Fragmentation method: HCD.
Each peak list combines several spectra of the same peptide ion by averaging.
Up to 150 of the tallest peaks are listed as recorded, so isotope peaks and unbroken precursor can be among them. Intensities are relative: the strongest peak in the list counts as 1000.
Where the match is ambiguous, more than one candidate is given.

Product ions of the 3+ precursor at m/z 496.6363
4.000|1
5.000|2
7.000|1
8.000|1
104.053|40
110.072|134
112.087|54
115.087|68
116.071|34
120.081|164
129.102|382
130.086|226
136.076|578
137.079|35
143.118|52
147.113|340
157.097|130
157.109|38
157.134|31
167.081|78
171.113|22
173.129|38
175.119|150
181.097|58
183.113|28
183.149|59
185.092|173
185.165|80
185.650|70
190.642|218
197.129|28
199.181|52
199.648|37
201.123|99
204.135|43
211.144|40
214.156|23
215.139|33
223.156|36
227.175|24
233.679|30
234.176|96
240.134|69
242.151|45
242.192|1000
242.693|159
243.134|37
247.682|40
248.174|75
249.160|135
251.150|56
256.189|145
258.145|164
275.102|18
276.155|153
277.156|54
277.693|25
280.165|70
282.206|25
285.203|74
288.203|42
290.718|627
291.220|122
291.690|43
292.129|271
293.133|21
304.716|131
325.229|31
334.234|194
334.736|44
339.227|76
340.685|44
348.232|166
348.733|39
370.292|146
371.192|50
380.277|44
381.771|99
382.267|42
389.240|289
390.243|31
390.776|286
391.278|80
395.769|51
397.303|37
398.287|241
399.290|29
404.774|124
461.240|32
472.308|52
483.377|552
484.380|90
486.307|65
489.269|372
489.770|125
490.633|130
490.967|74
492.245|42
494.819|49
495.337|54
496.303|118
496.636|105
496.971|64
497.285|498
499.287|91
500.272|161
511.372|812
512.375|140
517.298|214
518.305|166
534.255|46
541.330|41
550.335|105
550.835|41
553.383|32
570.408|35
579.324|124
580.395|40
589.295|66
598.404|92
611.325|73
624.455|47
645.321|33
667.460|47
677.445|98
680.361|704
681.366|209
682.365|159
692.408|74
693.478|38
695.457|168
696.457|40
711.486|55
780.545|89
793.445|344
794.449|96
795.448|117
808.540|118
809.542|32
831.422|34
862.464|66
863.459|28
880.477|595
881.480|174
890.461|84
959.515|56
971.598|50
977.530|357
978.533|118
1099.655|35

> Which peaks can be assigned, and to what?
mz,ion
112.087,immonium R-NH3
129.102,y1-H2O
130.086,y1-NH3
136.076,immonium Y
137.079,immonium Y iso1
147.113,y1
157.097,int(PS-CO)
167.081,int(PS-H2O)
173.129,int(SL-CO)
183.113,int(SL-H2O)
183.149,int(LP-CO)
185.092,int(PS)
190.642,b3-H2O^2
199.181,int(LL-CO)
199.648,b3^2
201.123,int(SL)
211.144,int(LP)
214.156,int(QL-CO)
215.139,int(LE-CO)
227.175,int(LL)
242.151,int(QL)
243.134,int(LE)
249.160,int(LY-CO)
256.189,b4^2
258.145,y2-H2O
276.155,y2
277.156,int(LY)
285.203,b2
292.129,int(YQ)
293.133,int(YQ) iso1
304.716,b5^2
339.227,b6-H2O^2
340.685,y5^2
348.232,b6^2
348.733,b6^2 iso1
370.292,a3
371.192,int(QLE)
380.277,b3-H2O
389.240,y3
390.243,y3 iso1
395.769,b7-H2O^2
398.287,b3
399.290,b3 iso1
404.774,b7^2
461.240,int(PSLY)
483.377,a4
484.380,a4 iso1
486.307,b8^2
489.269,y8^2
489.770,y8^2 iso1
490.633,p-H2O^3
490.967,p-H2O^3 iso1
492.245,int(SLYQ)
496.636,p^3
496.971,p^3 iso1
499.287,y4-H2O
500.272,y4-NH3
511.372,b4
512.375,b4 iso1
517.298,y4
518.305,int(LYQL)
534.255,int(YQLE)
541.330,b9-H2O^2
550.335,b9^2
550.835,b9^2 iso1
589.295,int(PSLYQ)
667.460,a6
677.445,b6-H2O
680.361,y5
681.366,y5 iso1
682.365,y5 iso2
695.457,b6
696.457,b6 iso1
780.545,a7
793.445,y6
794.449,y6 iso1
808.540,b7
809.542,b7 iso1
862.464,y7-H2O
863.459,y7-H2O iso1
880.477,y7
881.480,y7 iso1
959.515,y8-H2O
971.598,b8
977.530,y8
978.533,y8 iso1
1099.655,b9

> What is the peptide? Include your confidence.
RKLLPSLYQLEK
Probability: 0.99

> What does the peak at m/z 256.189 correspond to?
What appears at m/z 256.189 is b4^2, namely the first 4 residues (RKLL), charge 2+.

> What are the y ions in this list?
y1, y2, y3, y4, y5, y6, y7 and y8.

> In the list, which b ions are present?
b2, b3, b4, b5, b6, b7, b8 and b9.